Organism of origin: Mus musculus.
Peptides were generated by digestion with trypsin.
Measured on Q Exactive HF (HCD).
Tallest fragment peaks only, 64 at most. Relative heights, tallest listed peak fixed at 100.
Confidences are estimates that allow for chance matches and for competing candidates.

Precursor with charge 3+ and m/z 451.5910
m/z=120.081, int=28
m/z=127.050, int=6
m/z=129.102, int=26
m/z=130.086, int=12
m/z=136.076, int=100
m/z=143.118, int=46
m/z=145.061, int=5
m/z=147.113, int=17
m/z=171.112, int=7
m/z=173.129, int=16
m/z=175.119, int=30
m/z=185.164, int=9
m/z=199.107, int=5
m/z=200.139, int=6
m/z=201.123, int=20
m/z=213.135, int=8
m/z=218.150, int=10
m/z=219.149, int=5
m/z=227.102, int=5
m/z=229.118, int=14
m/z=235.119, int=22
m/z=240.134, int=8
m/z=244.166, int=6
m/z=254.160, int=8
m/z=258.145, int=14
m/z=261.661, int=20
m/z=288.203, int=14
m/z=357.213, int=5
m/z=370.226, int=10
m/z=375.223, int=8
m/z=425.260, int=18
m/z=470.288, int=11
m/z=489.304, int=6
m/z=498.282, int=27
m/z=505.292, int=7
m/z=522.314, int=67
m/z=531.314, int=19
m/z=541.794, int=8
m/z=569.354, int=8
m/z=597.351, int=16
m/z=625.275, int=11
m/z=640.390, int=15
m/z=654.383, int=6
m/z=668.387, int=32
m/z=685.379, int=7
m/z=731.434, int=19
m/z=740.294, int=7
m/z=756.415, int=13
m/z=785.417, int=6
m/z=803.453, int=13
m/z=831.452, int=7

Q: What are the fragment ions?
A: 175.119 is y1 +R; 288.203 is y2 +L; 425.260 is y3 +H; 213.135 is y3++; 522.314 is y4 +P; 261.661 is y4++; 685.379 is y5 +Y; 756.415 is y6 +A; 254.160 is b2 +RP; 498.282 is b4 +PF; 597.351 is b5 +V; 668.387 is b6 +A; 831.452 is b7 +Y; 505.292 is y4-NH3; 541.794 is y9-NH3++; 470.288 is a4; 569.354 is a5; 640.390 is a6; 803.453 is a7; 143.118 is internal-VA-CO; 171.112 is internal-VA; 235.119 is internal-PH; 120.081 is imm. F; 136.076 is imm. Y

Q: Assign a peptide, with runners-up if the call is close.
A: RPPFVAYPHLR, probability 99%